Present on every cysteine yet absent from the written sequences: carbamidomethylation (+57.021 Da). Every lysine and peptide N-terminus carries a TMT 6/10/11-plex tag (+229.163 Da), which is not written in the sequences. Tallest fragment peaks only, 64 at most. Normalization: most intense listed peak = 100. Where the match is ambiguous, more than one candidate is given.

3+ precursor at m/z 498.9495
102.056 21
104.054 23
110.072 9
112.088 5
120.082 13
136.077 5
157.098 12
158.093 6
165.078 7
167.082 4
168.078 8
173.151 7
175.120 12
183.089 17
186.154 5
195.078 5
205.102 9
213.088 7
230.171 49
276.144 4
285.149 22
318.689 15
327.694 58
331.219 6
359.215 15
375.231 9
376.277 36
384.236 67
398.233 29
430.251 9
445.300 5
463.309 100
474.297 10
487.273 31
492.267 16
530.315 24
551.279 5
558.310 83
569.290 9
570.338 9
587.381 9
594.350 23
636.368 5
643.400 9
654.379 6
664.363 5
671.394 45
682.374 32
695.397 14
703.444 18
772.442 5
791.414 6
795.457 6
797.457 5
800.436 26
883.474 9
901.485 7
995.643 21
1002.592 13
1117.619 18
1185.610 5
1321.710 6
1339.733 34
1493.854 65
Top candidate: EAGALETMSK
Probability: 0.90
Mods: only the fixed ones | Elemental formula: C58[13C]8H113N13[15N]2O21S | Calculated monoisotopic mass: 1493.8165 Da | Share of listed intensity explained: 46% | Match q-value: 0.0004 | Source protein: Small ribosomal subunit protein uS2 (rpsB, Q0KA16) | Residues: 121-130 | Protein's organism: Cupriavidus necator | Order not shown by the fragments: none
Peak annotations: 102.056 Imm-E; 104.054 Imm-M; 230.171 tag ion; 331.219 a1; 359.215 b1; 376.277 y1; 430.251 b2; 445.300 y2-H2O; 463.309 y2; 487.273 b3; 530.315 a4; 558.310 b4; 594.350 y3; 643.400 a5; 671.394 b5; 695.397 y4; 772.442 a6; 800.436 b6; 883.474 b7-H2O; 901.485 b7

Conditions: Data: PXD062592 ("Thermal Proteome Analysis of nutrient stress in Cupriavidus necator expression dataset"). Taxonomy: Cupriavidus necator H16. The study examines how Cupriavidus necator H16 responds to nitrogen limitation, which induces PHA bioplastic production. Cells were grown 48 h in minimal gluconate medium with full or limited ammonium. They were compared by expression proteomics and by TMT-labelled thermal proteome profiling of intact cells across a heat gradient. The sample: strain: H16; material: cells. Digested with trypsin. These spectra were measured on Q Exactive. Fragment m/z values are singly charged equivalents where a charge could be assigned, and as recorded otherwise.